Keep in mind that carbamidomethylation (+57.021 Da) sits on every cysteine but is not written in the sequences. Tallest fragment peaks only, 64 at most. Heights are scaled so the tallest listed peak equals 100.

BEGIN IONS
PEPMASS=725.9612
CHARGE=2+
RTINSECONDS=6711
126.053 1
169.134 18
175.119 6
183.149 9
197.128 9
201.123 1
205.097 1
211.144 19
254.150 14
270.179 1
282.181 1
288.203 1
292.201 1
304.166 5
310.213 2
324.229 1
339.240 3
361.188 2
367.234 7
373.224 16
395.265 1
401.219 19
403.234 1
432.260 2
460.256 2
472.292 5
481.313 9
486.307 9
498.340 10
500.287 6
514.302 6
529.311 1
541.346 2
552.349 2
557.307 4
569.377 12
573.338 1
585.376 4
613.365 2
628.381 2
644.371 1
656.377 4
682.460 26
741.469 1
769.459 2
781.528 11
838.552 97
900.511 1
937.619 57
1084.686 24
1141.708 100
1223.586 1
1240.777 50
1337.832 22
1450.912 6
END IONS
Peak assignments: {"PV-28 internal": 169.134, "y1": 175.119, "a2": 183.149, "PV internal": 197.128, "GF internal": 205.097, "b2": 211.144, "PVG internal": 254.150, "GVL internal": 270.179, "LAP internal": 282.181, "y2": 288.203, "b3-18": 292.201, "VGF internal": 304.166, "b3": 310.213, "PLI internal": 324.229, "a4": 339.240, "GFVG internal": 361.188, "b4": 367.234, "LAPL internal": 395.265, "PVGF internal": 401.219, "VGFV internal": 403.234, "y4-17": 481.313, "a5": 486.307, "y4": 498.340, "PVGFV internal": 500.287, "b5": 514.302, "y5-17": 552.349, "PVGFVG internal": 557.307, "y5": 569.377, "a6": 585.376, "b6": 613.365, "y6": 682.460, "a8": 741.469, "b8": 769.459, "y7": 781.528, "y8": 838.552, "y9": 937.619, "y10": 1084.686, "y11": 1141.708, "y12": 1240.777, "y13": 1337.832, "parent": 1450.912}
Best hit: IPVGFVGVLAPLIR
Chance of being right: 99%
Molecular formula: C71H119N17O15
Matched intensity: 93%
Bond coverage: 12 of 13
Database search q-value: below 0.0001
Neutral mass: 1449.908 Da
Order taken from the database: P11-L12

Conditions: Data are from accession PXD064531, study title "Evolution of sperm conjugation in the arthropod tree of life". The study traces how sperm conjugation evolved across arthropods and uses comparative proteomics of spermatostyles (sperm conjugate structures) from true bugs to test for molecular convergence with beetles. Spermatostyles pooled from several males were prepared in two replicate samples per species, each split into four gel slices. The sample: organism: Cuerna striata; material: spermatostyles (pooled from several males); extract: SDS-PAGE gel slice, in-gel tryptic digest; fraction: gel slice 3. The digesting enzyme was trypsin. Instrument | Orbitrap Fusion Lumos.